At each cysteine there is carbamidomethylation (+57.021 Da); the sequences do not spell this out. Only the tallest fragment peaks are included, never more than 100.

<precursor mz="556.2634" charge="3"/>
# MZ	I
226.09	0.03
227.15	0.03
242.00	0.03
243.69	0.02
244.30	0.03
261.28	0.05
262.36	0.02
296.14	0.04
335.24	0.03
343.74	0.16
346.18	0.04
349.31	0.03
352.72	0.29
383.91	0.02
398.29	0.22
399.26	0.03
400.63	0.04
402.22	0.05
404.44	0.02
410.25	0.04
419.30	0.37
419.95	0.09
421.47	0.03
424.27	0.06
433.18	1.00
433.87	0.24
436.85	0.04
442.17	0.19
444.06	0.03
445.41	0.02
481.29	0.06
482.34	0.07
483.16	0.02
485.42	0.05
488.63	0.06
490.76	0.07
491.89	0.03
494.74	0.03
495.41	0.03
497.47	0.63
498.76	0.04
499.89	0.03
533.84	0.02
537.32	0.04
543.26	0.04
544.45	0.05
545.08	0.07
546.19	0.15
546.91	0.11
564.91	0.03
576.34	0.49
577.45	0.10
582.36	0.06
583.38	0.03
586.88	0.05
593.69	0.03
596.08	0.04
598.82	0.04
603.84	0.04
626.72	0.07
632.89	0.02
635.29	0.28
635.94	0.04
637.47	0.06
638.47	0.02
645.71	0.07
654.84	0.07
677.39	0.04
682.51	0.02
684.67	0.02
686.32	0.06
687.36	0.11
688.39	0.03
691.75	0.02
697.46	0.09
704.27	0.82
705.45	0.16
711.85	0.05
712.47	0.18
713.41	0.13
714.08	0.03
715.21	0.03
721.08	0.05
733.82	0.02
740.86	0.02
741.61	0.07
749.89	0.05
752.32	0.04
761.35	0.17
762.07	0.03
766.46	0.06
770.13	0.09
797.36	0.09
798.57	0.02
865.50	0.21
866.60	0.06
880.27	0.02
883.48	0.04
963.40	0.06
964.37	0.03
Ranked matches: {"AGIRPSDS[Phospho]VQDSLNK": "95%"}
Formula: C65H112N21O28P
Theoretical neutral mass: 1665.7723 Da
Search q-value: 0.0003
Measured neutral mass: 1665.768 Da
Residues whose order the peaks leave open: A1-G2, I3-R4, S8-V9, D11-L13, N14-K15
Assigned peaks: 261.28 y2 | 352.72 y6++ | 383.91 b8-H3PO4++ | 398.29 b4 | 399.26 b4 iso1 | 433.18 b8++ or b9-H3PO4++ | 495.41 b5 | 497.47 b10-H3PO4++ | 546.19 b10++ | 576.34 y5 | 577.45 y5 iso1 | 582.36 b6 | 583.38 b6 iso1 | 635.29 y11++ | 687.36 y6-NH3 | 688.39 y6-NH3 iso1 | 697.46 b7 | 704.27 y6 | 705.45 y6 iso1 | 766.46 b8-H3PO4 | 770.13 y13++ | 865.50 b9-H3PO4 | 866.60 b9-H3PO4 iso1 | 963.40 b9 | 964.37 b9 iso1

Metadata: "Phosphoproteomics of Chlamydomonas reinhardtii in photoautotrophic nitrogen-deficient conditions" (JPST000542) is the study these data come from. Conditions of this sample: organism: Chlamydomonas reinhardtii; material: cells; genotype: tar1-1 mutant; medium: photoautotrophic, nitrogen-deficient, air with 5% CO2. The digestion used trypsin. Instrument | LTQ Orbitrap. The fragment scans are low resolution (about ±0.5 m/z).